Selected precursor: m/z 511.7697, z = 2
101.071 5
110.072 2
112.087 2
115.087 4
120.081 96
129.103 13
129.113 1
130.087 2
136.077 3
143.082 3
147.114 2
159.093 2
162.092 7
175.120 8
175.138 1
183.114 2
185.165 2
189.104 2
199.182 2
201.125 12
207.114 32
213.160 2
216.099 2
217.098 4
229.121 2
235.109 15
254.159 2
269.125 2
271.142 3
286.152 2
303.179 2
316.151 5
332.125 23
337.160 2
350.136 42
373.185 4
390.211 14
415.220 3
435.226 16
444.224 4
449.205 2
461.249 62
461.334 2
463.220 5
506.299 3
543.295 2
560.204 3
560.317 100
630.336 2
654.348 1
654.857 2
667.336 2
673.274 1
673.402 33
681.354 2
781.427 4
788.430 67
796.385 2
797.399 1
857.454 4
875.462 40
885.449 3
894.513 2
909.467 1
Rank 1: FSDIVASQR
Reliability: near certain
Calculated monoisotopic mass: 1021.5193 Da
Precursor error: +5.5 ppm
Matched intensity: 87%
Bond coverage: 8 of 8
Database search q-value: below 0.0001
Source protein: Radical SAM protein (C3Y92_20455, A0A4P6HR62)
Residues: 314-322
Order taken from the database: none
Fragment ions: Q immonium at 101.071, R-NH3 immonium at 112.087, F immonium at 120.081, R immonium at 129.113, y1 at 175.120, int. IV-CO at 185.165, int. DI-CO at 201.125, a2 at 207.114, int. IV at 213.160, int. SQ at 216.099, b2-H2O at 217.098, int. DI at 229.121, b2 at 235.109, y2-NH3 at 286.152, y2 at 303.179, int. SDI at 316.151, b3-H2O at 332.125, b3 at 350.136, y3-NH3 at 373.185, y3 at 390.211, int. SDIV at 415.220, a4 at 435.226, y4-NH3 at 444.224, y4 at 461.249, b4 at 463.220, y5-NH3 at 543.295, y5 at 560.317, y6 at 673.402, y7 at 788.430, y8-H2O at 857.454, y8 at 875.462

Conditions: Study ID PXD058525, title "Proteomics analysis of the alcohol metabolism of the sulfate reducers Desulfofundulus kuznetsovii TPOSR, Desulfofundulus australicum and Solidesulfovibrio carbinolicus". The sample: material: cells; genotype: wild type; treatment: electron donor: methanol; dose: 20 mM; medium: sulfate basal medium with cobalt and vitamin B12; time: mid-exponential phase. Proteolysis was carried out with trypsin. Spectra were acquired by HCD fragmentation; the instrument was Orbitrap Exploris 480.